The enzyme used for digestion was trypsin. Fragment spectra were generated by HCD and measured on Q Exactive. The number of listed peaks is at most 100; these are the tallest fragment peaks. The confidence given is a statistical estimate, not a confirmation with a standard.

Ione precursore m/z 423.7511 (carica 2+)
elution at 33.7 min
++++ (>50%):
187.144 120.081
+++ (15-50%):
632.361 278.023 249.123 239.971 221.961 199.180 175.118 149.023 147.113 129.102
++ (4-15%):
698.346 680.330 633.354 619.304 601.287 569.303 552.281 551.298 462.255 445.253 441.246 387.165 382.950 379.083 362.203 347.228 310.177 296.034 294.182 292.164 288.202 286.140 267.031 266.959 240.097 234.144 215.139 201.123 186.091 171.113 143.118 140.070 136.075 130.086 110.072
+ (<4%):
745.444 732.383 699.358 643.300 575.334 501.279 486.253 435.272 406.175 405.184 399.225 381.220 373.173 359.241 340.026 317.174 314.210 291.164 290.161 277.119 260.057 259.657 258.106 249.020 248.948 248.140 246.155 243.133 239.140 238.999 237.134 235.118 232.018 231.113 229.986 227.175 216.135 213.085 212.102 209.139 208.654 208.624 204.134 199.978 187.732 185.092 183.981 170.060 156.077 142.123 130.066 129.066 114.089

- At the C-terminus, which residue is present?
  The residue is lysine (K).

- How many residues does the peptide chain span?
  A total of 8 residues.

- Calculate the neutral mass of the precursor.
  The m/z less the proton mass (1.00728), all multiplied by 2, is 845.488 Da.

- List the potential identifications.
  TLGLDLSK - 0.99

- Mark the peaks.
  129.102: y1-H2O, 130.086: y1-NH3, 147.113: y1, 187.144: a2, 215.139: b2, 216.135: y2-H2O, 234.144: y2, 286.140: GLD internal, 347.228: y3, 399.225: LGLD internal, 462.255: y4, 575.334: y5, 632.361: y6, 745.444: y7

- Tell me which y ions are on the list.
  y1, y2, y3, y4, y5, y6 and y7.

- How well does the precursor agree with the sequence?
  Theory gives m/z 423.7502; the error is then +2.1 ppm.

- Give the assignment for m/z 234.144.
  The ion y2 accounts for m/z 234.144: the last 2 residues (SK), charge 1+.

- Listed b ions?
  b2.